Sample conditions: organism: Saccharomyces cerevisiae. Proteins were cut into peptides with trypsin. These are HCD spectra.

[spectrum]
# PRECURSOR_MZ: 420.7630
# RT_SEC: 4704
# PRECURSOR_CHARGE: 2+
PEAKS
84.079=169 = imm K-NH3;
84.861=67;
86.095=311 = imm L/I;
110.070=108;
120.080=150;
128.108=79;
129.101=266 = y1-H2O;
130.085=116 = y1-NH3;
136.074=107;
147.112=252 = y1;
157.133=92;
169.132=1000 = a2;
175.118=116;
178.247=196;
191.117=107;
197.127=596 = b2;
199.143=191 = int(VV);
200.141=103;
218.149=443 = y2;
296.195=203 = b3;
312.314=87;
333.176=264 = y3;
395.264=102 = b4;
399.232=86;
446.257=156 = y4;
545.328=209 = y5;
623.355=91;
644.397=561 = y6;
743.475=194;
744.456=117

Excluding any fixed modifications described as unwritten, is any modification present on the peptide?
None to report.

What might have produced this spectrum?
* PVVVIDAK, probability 99%

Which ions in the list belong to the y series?
y1, y2, y3, y4, y5 and y6.

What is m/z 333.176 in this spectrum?
The peak at m/z 333.176 belongs to y3, i.e. the last 3 residues (DAK), charge 1+.

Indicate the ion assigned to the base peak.
At m/z 169.132: a2, corresponding to the first 2 residues (PV), charge 1+, minus CO.